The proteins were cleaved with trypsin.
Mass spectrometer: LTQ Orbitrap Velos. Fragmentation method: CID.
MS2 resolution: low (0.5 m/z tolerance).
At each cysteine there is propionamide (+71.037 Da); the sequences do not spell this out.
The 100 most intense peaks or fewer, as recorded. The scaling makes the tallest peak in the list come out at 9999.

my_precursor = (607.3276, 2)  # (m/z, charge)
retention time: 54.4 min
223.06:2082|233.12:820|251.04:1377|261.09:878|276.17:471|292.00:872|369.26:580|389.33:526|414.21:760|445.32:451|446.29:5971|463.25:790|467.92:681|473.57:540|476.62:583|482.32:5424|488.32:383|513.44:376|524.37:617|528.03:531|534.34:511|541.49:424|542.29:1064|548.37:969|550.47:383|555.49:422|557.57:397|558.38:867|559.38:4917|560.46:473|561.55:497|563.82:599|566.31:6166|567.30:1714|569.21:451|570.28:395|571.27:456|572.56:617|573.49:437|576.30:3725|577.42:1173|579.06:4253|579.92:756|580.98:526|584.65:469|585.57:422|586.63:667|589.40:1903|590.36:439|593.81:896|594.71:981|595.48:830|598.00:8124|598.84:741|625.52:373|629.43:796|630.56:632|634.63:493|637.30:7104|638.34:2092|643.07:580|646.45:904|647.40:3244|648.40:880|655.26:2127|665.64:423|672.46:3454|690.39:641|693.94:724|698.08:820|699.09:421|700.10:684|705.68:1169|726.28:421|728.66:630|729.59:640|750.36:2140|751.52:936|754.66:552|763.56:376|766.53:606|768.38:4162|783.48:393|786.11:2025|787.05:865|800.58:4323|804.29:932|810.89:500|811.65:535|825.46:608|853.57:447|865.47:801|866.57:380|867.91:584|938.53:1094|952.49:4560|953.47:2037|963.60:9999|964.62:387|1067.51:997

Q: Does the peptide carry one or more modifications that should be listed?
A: No, none to report.

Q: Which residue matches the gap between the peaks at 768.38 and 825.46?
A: The spacing comes out at 57.08. That corresponds to glycine (G), residue mass 57.02.

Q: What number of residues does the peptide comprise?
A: It contains 10 residues.

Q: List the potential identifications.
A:
1. SYYQILGLEK [99%]

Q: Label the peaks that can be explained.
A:
- y8, 963.60
- precursor-H2O 2+, 598.00
- b5-H2O, 637.30
- y4, 446.29
- y8 2+, 482.32
- y5, 559.38
- y7, 800.58
- b6, 768.38
- y6, 672.46
- b6-H2O, 750.36
- b5, 655.26
- a2, 223.06
- b2, 251.04
- b8, 938.53
- b4, 542.29
- b9, 1067.51
- b6-H2O iso1, 751.52
- b2-H2O, 233.12
- b3, 414.21
- b7, 825.46
- y3, 389.33
- y5 iso1, 560.46
- y2, 276.17
- y7-NH3, 783.48
- y8 iso1, 964.62

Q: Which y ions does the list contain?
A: y2, y3, y4, y5, y6, y7 and y8.

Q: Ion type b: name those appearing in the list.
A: b2, b3, b4, b5, b6, b7, b8 and b9.

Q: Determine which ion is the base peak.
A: Assignment for m/z 963.60: y8, i.e. the last 8 residues (YQILGLEK), charge 1+.